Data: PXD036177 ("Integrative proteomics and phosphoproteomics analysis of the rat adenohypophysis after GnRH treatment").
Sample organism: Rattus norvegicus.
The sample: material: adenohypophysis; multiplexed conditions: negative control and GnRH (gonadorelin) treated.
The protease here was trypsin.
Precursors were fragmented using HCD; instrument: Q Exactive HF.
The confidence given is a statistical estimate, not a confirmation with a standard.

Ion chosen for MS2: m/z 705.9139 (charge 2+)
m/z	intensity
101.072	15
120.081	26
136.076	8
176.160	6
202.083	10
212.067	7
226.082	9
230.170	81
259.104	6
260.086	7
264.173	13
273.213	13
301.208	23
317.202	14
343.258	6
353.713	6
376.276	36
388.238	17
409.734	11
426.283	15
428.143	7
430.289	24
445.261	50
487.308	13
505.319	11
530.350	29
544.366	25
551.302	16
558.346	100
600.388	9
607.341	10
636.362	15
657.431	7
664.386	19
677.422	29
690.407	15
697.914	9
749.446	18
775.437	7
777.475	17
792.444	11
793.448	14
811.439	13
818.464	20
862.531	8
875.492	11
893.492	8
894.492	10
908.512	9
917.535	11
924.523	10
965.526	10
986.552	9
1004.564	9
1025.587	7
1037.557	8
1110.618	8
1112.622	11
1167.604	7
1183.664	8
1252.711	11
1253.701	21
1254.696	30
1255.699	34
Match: [+229.1629]-ASVLGFAC[+57.0215]K[+229.1629]
Certainty: almost certain, 99%
Other possibilities: none found
Modifications: a TMT 6/10/11-plex tag on the N-terminus, carbamidomethylation on C8 and a TMT 6/10/11-plex tag on K9
Molecular formula: C58[13C]8H109N13[15N]2O16S
Calculated monoisotopic mass: 1409.8107 Da
Precursor error: +1.8 ppm
Backbone bonds with an ion: 6 of 8
Species: Rattus norvegicus
Order not fixed by the main ion series: G5-F6, A7-C8
Fragment matches:
230.170 → cleaved tag
376.276 → y1
120.081 → immonium F
301.208 → b1
388.238 → b2
487.308 → b3
273.213 → a1
811.439 → y5
924.523 → y6
607.341 → y3
600.388 → b4
1110.618 → y8